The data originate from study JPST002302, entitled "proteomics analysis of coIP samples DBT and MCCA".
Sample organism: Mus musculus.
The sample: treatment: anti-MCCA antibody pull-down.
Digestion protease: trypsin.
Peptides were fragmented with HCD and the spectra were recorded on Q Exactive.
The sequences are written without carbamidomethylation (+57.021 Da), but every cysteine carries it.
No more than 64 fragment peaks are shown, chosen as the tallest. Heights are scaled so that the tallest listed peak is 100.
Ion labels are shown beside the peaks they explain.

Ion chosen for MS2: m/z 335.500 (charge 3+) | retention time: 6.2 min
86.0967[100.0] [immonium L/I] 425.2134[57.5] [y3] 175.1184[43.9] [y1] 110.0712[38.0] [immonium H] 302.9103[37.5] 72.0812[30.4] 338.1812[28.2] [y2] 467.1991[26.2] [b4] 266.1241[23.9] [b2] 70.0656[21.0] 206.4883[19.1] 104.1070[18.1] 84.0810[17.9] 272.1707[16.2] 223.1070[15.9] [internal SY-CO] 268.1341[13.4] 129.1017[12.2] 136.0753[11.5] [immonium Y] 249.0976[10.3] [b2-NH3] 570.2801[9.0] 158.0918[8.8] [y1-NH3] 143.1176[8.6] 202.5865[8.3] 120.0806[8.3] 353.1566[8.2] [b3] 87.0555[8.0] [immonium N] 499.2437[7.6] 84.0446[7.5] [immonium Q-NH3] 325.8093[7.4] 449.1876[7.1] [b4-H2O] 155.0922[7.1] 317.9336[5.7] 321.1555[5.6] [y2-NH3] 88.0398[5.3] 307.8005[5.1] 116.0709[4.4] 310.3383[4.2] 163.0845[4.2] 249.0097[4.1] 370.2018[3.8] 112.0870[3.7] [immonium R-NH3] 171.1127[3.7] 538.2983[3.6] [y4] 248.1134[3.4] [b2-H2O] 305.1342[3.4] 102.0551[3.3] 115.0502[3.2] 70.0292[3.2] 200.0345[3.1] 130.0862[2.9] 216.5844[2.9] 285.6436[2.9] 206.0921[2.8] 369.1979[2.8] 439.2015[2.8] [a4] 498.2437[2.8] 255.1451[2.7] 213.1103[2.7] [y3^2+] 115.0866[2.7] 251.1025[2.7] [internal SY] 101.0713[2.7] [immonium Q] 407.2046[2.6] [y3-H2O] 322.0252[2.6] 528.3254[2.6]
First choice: HQSNISYR [0.99]
PTMs: none; Formula: C42H65N15O14; Calculated monoisotopic mass: 1003.4835 Da; Matched intensity: 57%; Bond coverage: 6 of 7; Residues whose order the peaks leave open: H1-Q2